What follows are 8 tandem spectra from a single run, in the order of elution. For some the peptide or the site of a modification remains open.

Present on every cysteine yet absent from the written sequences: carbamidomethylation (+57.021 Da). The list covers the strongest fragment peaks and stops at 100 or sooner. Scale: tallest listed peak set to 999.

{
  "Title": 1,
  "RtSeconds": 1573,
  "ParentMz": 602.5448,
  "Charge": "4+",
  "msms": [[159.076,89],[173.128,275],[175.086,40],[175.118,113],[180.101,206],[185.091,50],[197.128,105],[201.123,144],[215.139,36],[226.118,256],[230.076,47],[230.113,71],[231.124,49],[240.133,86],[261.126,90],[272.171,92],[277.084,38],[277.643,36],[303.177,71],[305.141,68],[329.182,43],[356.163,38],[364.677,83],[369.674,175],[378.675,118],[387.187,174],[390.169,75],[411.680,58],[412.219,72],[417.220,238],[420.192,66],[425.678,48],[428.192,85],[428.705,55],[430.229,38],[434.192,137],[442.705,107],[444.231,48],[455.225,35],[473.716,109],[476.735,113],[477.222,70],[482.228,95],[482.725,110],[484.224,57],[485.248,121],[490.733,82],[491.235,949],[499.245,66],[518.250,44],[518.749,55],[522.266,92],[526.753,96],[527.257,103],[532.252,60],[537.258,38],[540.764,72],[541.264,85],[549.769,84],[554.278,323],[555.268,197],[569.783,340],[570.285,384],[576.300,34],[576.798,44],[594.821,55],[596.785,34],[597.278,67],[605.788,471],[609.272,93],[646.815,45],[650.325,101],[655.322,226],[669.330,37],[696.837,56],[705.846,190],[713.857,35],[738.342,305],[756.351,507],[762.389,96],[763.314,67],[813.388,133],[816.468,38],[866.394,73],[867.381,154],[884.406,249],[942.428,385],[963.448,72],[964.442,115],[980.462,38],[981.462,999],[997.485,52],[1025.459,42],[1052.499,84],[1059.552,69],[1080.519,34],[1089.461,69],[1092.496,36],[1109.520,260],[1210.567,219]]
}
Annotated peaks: 175.118 y1 +R, 303.177 y2 +Q, 417.220 y3 +N, 554.278 y4 +H, 277.643 y4^2, 981.462 y7 +PQW[+15.9949], 491.235 y7^2, 1052.499 y8 +A, 526.753 y8^2, 1109.520 y9 +G, 555.268 y9^2, 1210.567 y10 +T, 605.788 y10^2, 655.322 y11^2 +V, 705.846 y12^2 +T, 230.076 b2 +ND, 609.272 b5 +KHN, 305.141 b5^2, 378.675 b6^2 +F, 884.406 b7 +Q, 442.705 b7^2, 997.485 b8 +L, 499.245 b8^2, 549.769 b9^2 +T, 713.857 b13^2, 762.389 b14^2 +P, 964.442 y7-NH3, 482.725 y7-NH3^2, 1092.496 y9-NH3, 596.785 y10-H2O^2, 597.278 y10-NH3^2, 646.815 y11-NH3^2, 696.837 y12-H2O^2, 477.222 b4-H2O, 866.394 b7-H2O, 867.381 b7-NH3, 434.192 b7-NH3^2, 980.462 b8-NH3, 490.733 b8-NH3^2, 1080.519 b9-H2O, 540.764 b9-H2O^2, 669.330 b12-H2O^2, 159.076 int TG, 173.128 int TV-CO, 197.128 int LT-H2O, 201.123 int TV, 215.139 int LT, 226.118 int PQ, 230.113 int TGA, 329.182 int VTGA, 428.192 int PQW[+15.9949], 527.257 y8^2 13C, 541.264 b9-H2O^2 13C
Rank 1: NDKHNFQLTVTGAPQW[+15.9949]HNQR (prob. 70%) / none of these (prob. 30%)

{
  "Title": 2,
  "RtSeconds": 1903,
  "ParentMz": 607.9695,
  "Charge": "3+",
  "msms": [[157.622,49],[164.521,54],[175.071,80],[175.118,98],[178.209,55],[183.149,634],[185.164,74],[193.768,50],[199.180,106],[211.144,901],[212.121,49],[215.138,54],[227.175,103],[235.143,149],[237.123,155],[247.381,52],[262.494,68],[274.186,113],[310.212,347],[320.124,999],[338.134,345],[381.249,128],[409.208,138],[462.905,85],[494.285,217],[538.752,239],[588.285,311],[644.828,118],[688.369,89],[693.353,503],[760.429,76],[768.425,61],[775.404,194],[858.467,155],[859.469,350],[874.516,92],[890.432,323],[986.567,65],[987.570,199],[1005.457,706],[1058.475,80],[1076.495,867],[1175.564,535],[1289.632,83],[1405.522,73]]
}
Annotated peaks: 175.118 y1 +R, 688.369 y6, 775.404 y7 +S, 890.432 y8 +D, 1005.457 y9 +N[+0.9840], 1076.495 y10 +A, 538.752 y10^2, 1175.564 y11 +V, 588.285 y11^2, 644.828 y12^2 +L, 693.353 y13^2 +P, 175.071 b2 +SS, 338.134 b3 +Y, 1058.475 y10-H2O, 320.124 b3-H2O, 183.149 int PL-CO, 211.144 int PL, 310.212 int VPL, 381.249 int PLVA
Rank 1: SSYVPLVAN[+0.9840]DSAENKAR (prob. 99%)
PTMs: deamidation on N9
Cleavages seen: 11 of 16
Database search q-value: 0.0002
Protein's organism: Flavobacterium johnsoniae

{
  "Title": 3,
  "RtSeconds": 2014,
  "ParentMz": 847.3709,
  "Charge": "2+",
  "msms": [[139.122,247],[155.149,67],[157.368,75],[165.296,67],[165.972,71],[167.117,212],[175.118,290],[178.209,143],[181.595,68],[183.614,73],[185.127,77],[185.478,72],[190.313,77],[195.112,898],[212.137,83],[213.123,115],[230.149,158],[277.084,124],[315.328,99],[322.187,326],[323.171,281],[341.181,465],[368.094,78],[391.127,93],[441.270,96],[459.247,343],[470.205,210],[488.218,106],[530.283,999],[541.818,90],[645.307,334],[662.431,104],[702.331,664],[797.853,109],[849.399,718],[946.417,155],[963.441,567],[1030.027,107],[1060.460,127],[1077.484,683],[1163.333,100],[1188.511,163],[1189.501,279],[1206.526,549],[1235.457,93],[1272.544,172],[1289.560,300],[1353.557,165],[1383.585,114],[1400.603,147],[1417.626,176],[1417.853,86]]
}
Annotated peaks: 175.118 y1 +R, 322.187 y2 +F, 459.247 y3 +H, 530.283 y4 +A, 645.307 y5 +D, 702.331 y6 +G, 849.399 y7 +F, 963.441 y8 +N, 1077.484 y9 +N, 1206.526 y10 +E, 1353.557 y11 +M[+15.9949], 213.123 b2 +[+42.0106]-IG, 341.181 b3 +Q, 488.218 b4 +M[+15.9949], 946.417 y8-NH3, 1060.460 y9-NH3, 1188.511 y10-H2O, 1189.501 y10-NH3, 1289.560 y11-CH4SO, 1417.626 y12-CH4SO, 195.112 b2-H2O, 323.171 b3-H2O, 470.205 b4-H2O, 185.127 a2, 277.084 int M[+15.9949]E, 391.127 int M[+15.9949]EN
Rank 1: [+42.0106]-IGQM[+15.9949]ENNFGDAHFR (prob. 85%) / none of these (prob. 15%)
PTMs: acetylation on the N-terminus and oxidation on M4
Cleavages seen: 12 of 13
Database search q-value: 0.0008
Protein's organism: Flavobacterium johnsoniae

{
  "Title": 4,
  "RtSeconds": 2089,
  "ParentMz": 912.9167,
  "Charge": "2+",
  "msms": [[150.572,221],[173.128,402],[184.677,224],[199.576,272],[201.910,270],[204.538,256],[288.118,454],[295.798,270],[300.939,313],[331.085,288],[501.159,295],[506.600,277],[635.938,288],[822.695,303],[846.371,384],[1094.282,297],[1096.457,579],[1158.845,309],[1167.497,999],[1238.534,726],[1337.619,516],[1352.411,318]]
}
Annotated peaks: 846.371 y7, 1096.457 y9 +SY, 1167.497 y10 +A, 1238.534 y11 +A, 1337.619 y12 +V, 173.128 a2, 288.118 int SEA
Rank 1: SLSEAVAASYGW[+31.9898]HGAMR (prob. 20%) / SLSEAVAASYGWHGAM[+31.9898]R (prob. 15%) / none of these (prob. 65%)
Localization is not certain.

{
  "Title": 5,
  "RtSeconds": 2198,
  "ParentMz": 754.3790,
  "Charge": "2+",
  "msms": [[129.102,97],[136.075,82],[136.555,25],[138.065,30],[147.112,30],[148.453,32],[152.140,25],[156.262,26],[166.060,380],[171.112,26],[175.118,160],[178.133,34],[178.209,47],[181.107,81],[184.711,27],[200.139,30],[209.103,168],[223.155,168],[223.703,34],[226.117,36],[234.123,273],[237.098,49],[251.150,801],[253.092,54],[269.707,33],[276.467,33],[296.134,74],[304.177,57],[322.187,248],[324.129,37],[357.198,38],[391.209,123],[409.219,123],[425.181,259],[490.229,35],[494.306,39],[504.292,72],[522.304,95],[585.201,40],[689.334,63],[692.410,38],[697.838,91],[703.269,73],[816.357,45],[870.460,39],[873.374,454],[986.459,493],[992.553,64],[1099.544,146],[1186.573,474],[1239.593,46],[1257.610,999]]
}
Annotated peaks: 175.118 y1 +R, 425.181 y3 +SM[+31.9898], 703.269 y5 +YD, 816.357 y6 +L, 873.374 y7 +G, 986.459 y8 +L, 1099.544 y9 +I, 1186.573 y10 +S, 1257.610 y11 +A, 697.838 y12^2 +H, 251.150 b2 +IH, 322.187 b3 +A, 409.219 b4 +S, 522.304 b5 +I, 692.410 b7 +LG, 1239.593 y11-H2O, 304.177 b3-H2O, 391.209 b4-H2O, 504.292 b5-H2O, 223.155 a2, 494.306 a5, 171.112 int LG, 181.107 int HA-CO, 209.103 int HA, 296.134 int HAS, 136.075 imm(Y)
Rank 1: IHASILGLYDSM[+31.9898]R (prob. 85%) / none of these (prob. 15%)
PTMs: dioxidation on M12
Cleavages seen: 10 of 12
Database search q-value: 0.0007
Protein's organism: Flavobacterium johnsoniae

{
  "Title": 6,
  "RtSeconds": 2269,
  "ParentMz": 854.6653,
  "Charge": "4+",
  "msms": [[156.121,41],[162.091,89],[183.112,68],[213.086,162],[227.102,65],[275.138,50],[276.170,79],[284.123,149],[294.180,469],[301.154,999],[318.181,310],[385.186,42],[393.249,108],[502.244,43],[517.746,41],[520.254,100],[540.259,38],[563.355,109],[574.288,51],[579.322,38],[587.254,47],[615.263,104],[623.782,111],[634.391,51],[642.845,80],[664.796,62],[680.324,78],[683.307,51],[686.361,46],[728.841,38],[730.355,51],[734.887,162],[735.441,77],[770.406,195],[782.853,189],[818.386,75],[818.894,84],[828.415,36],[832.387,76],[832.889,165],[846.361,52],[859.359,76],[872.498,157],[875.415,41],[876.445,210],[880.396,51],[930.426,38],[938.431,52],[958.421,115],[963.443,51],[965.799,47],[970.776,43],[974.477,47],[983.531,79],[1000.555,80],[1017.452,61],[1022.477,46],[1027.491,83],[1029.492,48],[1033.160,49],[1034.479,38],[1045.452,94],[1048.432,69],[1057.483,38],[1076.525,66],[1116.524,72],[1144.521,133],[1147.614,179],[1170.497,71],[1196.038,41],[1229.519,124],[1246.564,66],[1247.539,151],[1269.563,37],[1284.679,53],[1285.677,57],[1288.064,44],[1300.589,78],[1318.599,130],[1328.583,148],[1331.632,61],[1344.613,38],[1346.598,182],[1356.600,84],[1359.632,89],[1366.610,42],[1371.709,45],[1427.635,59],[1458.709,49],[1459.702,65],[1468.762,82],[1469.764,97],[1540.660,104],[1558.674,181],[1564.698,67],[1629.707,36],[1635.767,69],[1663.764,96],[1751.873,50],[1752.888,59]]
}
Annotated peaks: 294.180 y2 +FK, 393.249 y3 +V, 563.355 y5 +GL, 634.391 y6 +A, 735.441 y7 +T, 872.498 y8 +H, 1000.555 y9 +Q, 1147.614 y10 +F, 1284.679 y11 +H, 642.845 y11^2, 1371.709 y12 +S, 686.361 y12^2, 1468.762 y13 +P, 734.887 y13^2, 770.406 y14^2 +A, 1751.873 y16 +PD, 876.445 y16^2, 965.799 y28^3, 1366.610 b11, 832.889 b15^2, 970.776 b27^3, 276.170 y2-H2O, 983.531 y9-NH3, 1057.483 b20-H2O^2, 284.123 int PDA, 1285.677 y11 13C, 1469.764 y13 13C, 1752.888 y16 13C
Rank 1: [+43.0058]-YKWSVSGDREDAAGVPDAPSHFQHTAGLVFK (prob. 50%) / none of these (prob. 50%)

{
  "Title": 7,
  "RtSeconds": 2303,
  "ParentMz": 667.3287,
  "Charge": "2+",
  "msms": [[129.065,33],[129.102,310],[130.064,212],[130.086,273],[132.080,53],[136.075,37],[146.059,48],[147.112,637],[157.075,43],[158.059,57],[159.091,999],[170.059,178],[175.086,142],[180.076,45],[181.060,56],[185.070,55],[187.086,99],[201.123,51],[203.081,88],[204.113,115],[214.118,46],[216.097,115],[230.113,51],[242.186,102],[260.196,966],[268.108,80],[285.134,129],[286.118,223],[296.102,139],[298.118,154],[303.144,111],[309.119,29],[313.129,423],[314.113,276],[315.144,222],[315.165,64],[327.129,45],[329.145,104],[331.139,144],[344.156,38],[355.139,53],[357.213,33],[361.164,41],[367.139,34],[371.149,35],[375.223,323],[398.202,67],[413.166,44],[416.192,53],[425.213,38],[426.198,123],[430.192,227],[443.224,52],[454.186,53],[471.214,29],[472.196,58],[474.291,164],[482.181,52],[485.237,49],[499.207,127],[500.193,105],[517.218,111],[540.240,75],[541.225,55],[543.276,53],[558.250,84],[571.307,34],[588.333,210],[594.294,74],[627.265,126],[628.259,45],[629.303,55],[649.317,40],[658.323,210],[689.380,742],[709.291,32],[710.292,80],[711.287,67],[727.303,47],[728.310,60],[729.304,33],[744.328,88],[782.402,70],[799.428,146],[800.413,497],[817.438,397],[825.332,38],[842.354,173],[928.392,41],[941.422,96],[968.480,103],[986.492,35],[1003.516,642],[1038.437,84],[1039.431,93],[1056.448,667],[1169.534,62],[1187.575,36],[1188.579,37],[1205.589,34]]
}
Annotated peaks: 147.112 y1 +K, 260.196 y2 +I, 375.223 y3 +D, 474.291 y4 +V, 588.333 y5 +N, 689.380 y6 +T, 817.438 y7 +Q, 1003.516 y8 +W, 1205.589 y9 +W[+15.9949], 331.139 b2 +QW[+15.9949], 517.218 b3 +W, 129.102 y1-H2O, 130.086 y1-NH3, 242.186 y2-H2O, 357.213 y3-H2O, 571.307 y5-NH3, 799.428 y7-H2O, 800.413 y7-NH3, 986.492 y8-NH3, 1187.575 y9-H2O, 594.294 y9-H2O^2, 313.129 b2-H2O, 314.113 b2-NH3, 499.207 b3-H2O, 500.193 b3-NH3, 627.265 b4-H2O, 728.310 b5-H2O, 729.304 b5-NH3, 842.354 b6-H2O, 941.422 b7-H2O, 1056.448 b8-H2O, 1169.534 b9-H2O, 303.144 a2, 658.323 p-H2O^2, 214.118 int NV, 216.097 int TN, 230.113 int QT, 315.144 int WQ, 315.165 int TNV, 329.145 int NVD, 344.156 int QTN, 416.192 int WQT, 430.192 int TNVD, 443.224 int QTNV, 159.091 imm(W), 1188.579 y9-H2O 13C
Rank 1: QW[+15.9949]WQTNVDIK (prob. 75%) / none of these (prob. 25%)

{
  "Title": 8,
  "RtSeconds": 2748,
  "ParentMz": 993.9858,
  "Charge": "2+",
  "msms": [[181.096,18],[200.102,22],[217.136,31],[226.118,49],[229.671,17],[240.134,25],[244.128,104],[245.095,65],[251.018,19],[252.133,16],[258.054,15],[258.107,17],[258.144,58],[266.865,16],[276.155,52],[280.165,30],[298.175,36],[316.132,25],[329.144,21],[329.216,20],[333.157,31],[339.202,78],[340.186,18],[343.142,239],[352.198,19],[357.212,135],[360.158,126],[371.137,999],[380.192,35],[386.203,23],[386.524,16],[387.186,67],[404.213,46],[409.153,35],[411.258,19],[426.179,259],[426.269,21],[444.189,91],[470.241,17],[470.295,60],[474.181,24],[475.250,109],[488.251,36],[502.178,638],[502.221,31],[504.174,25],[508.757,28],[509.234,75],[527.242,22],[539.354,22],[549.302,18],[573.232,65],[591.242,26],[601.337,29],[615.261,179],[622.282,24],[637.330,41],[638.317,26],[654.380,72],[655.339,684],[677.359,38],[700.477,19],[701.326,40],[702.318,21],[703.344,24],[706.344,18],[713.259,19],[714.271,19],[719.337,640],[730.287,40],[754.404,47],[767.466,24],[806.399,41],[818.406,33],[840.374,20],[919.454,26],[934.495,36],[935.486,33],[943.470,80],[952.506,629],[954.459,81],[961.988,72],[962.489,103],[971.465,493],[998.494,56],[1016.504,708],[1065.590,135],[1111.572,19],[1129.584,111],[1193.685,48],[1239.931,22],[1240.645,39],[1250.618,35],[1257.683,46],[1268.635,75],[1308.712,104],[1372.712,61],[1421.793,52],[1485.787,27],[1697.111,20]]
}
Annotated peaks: 276.155 y2 +EK, 404.213 y3 +Q, 475.250 y4 +A, 622.282 y5 +M[+15.9949], 719.337 y6 +P, 818.406 y7 +V, 919.454 y8 +T, 1016.504 y9 +P, 508.757 y9^2, 1129.584 y10 +I, 1257.683 y11 +K, 1372.712 y12 +D, 1485.787 y13 +L, 258.054 b2 +CN[-17.0265], 371.137 b3 +L, 502.178 b4 +M, 615.261 b5 +L, 730.287 b6 +D, 971.465 b8 +KI, 1268.635 b11 +PTV, 258.144 y2-H2O, 386.203 y3-H2O, 387.186 y3-NH3, 655.339 y6-CH4SO, 701.326 y6-H2O, 754.404 y7-CH4SO, 952.506 y9-CH4SO, 998.494 y9-H2O, 1065.590 y10-CH4SO, 1111.572 y10-H2O, 1193.685 y11-CH4SO, 1308.712 y12-CH4SO, 1421.793 y13-CH4SO, 713.259 b6-NH3, 840.374 b7-H2O, 1250.618 b11-H2O, 343.142 a3, 474.181 a4, 943.470 a8, 1240.645 a11, 961.988 p-CH4SO^2, 200.102 int AQ, 244.128 int DK, 245.095 int PM[+15.9949], 258.107 int QE, 280.165 int PTV-H2O, 298.175 int PTV, 316.132 int PM[+15.9949]A, 329.144 int AQE, 357.212 int LDK, 360.158 int MLD, 411.258 int IPTV, 444.189 int PM[+15.9949]AQ, 470.295 int LDKI, 488.251 int MLDK, 573.232 int PM[+15.9949]AQE, 962.489 p-CH4SO^2 13C
Rank 1: CN[-17.0265]LMLDKIPTVPM[+15.9949]AQEK (prob. 70%) / none of these (prob. 30%)

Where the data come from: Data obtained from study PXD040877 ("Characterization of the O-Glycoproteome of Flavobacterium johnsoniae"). This one is from Flavobacterium johnsoniae UW101. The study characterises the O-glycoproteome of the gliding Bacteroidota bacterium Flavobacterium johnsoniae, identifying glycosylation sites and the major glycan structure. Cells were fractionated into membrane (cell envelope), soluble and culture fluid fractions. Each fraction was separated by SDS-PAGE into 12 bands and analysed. The sample: strain: UW101; extract: SDS-PAGE gel bands, trypsin digest. The proteins underwent trypsin digestion. Analysis was carried out on Orbitrap Fusion Lumos.